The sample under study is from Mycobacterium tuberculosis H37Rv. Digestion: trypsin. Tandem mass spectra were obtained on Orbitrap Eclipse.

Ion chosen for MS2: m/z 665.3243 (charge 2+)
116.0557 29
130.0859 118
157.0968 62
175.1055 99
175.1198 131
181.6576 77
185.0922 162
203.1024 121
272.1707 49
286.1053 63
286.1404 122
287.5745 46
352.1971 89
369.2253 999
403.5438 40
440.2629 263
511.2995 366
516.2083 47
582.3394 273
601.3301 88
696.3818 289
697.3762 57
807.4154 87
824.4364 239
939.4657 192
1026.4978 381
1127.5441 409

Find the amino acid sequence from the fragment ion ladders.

Converting the precursor at m/z 665.3243 (2+) to neutral mass gives 1328.634 Da.

y series (read from the C-terminus; start 19.018, water plus a proton):
y1 175.1198: +156.1020 = R
y2 272.1707: +97.0509 = P
y3 369.2253: +97.0546 = P
y4 440.2629: +71.0376 = A
y5 511.2995: +71.0366 = A
y6 582.3394: +71.0399 = A
y7 696.3818: +114.0424 = N
y8 824.4364: +128.0546 = Q
y9 939.4657: +115.0293 = D
y10 1026.4978: +87.0321 = S
y11 1127.5441: +101.0463 = T
What is left from the last y ion to MH+: 202.10 = a gap (could be A + M, or T + T, in either order)

Reading, N- to C-terminus: <202.10>TSDQNAAAPPR (unresolved stretches are given as masses).

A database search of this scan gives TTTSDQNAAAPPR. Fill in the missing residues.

Gap 202.10 -> TT (202.095)
Whole peptide: calculated 1328.632 Da, measured 1328.634.

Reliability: 0.99
Peaks accounted for: a2 = 175.11 | y1 = 175.12 | b2-H2O = 185.09 | b2 = 203.10 | y2 = 272.17 | b3-H2O = 286.14 | y3-NH3 = 352.20 | y3 = 369.23 | y4 = 440.26 | y5 = 511.30 | y6 = 582.34 | y7 = 696.38 | y8-NH3 = 807.42 | y8 = 824.44 | y9 = 939.47 | y10 = 1026.50 | y11 = 1127.54